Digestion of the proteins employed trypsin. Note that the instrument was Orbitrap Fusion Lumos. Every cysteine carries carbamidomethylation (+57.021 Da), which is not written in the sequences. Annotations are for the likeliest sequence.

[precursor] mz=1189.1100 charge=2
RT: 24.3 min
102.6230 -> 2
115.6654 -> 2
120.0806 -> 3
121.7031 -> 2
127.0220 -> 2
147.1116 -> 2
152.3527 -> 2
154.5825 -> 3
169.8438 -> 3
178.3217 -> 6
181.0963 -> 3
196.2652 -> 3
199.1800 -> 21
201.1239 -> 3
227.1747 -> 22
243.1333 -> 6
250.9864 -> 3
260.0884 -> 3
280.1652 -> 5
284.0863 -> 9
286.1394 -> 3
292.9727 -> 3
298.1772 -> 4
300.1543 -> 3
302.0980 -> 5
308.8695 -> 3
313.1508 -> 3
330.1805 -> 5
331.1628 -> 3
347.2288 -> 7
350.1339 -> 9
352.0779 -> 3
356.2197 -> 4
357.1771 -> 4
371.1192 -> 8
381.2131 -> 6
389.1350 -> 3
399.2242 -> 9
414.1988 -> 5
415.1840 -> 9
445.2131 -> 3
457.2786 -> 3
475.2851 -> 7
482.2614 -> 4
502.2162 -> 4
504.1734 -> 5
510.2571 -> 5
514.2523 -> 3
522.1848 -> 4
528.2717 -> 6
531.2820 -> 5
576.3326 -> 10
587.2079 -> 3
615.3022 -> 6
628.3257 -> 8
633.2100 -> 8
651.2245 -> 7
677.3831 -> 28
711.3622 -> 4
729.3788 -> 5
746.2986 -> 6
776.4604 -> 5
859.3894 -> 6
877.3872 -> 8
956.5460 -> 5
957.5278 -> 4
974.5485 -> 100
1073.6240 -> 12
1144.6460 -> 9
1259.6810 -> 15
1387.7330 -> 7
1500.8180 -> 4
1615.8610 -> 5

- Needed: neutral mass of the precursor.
  2376.205 Da, calculated as (m/z − 1.00728) × 2.

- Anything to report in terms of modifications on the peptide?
  Nope.

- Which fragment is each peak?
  {"147.1116": "y1", "347.2288": "y3", "475.2851": "y4", "576.3326": "y5", "677.3831": "y6", "776.4604": "y7", "974.5485": "y9", "1073.6240": "y10", "1144.6460": "y11", "1259.6810": "y12", "1387.7330": "y13", "1500.8180": "y14", "1615.8610": "y15", "227.1747": "b2", "356.2197": "b3", "528.2717": "b5", "615.3022": "b6", "877.3872": "b8", "457.2786": "y4-H2O", "956.5460": "y9-H2O", "957.5278": "y9-NH3", "510.2571": "b5-H2O", "859.3894": "b8-H2O", "199.1800": "a2", "201.1239": "TV internal", "243.1333": "LE internal", "260.0884": "GDS internal", "280.1652": "VPT-H2O internal", "284.0863": "EGD-H2O internal", "286.1394": "DAV internal", "298.1772": "VPT internal", "300.1543": "LEG internal", "302.0980": "EGD internal", "313.1508": "TTQ-H2O internal", "331.1628": "TTQ internal", "350.1339": "DSF internal", "357.1771": "DLQ internal", "399.2242": "PTVT internal", "414.1988": "QDAV internal", "415.1840": "LEGD internal", "628.3257": "PTVTTQ internal", "120.0806": "imm. F"}

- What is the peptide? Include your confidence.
  LLEGDSFDLQDAVPTVTTQTVK (very strong)

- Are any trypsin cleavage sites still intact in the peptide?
  Missed sites: 0.